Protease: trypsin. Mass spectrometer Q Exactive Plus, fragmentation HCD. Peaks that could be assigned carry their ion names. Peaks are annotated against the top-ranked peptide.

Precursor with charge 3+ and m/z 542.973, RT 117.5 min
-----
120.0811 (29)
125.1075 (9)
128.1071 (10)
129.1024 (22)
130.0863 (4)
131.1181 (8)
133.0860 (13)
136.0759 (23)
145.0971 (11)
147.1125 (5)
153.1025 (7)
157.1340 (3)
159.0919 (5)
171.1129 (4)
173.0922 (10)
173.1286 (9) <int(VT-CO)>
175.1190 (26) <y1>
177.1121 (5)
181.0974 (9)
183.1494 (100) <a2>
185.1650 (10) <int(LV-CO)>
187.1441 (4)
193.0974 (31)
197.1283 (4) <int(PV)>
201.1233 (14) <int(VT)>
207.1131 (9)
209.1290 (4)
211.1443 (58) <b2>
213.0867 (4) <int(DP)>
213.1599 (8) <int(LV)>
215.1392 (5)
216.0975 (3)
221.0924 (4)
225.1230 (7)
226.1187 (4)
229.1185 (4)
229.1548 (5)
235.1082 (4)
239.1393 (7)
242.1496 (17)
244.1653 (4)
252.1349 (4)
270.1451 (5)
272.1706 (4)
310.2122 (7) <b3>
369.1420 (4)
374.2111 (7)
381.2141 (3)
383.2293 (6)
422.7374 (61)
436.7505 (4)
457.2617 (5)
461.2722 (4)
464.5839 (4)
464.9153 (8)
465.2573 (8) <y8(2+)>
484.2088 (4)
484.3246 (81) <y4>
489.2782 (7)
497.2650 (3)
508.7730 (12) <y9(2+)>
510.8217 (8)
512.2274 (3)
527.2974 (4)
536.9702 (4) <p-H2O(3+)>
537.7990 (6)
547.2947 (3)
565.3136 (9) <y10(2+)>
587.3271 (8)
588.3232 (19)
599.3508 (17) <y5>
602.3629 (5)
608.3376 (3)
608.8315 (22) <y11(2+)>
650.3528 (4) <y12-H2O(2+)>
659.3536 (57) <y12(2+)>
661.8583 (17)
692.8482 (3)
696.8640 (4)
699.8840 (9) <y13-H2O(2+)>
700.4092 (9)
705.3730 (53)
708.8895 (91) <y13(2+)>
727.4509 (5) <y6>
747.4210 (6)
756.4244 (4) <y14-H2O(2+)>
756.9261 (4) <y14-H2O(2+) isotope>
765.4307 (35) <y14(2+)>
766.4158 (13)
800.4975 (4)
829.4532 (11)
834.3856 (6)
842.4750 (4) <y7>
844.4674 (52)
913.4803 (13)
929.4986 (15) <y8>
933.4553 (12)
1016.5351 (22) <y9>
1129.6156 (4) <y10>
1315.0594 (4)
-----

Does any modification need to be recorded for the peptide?
Nope.

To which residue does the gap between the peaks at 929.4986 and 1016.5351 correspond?
Gap 87.0365: serine (S), residue mass 87.0320.

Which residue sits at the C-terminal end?
R = arginine.

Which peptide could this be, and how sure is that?
PLVTSLSSDKDPVLR
Match probability: 99%
Other possibilities: none

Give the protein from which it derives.
26S proteasome non-ATPase regulatory subunit 1 (Rpn2, Q9V3P6), residues 580 to 594.

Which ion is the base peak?
At m/z 183.1494: a2, corresponding to the first 2 residues (PL), charge 1+, minus CO.

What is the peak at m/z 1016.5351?
What appears at m/z 1016.5351 is y9, namely the last 9 residues (SSDKDPVLR), charge 1+.

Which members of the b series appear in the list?
b2 and b3.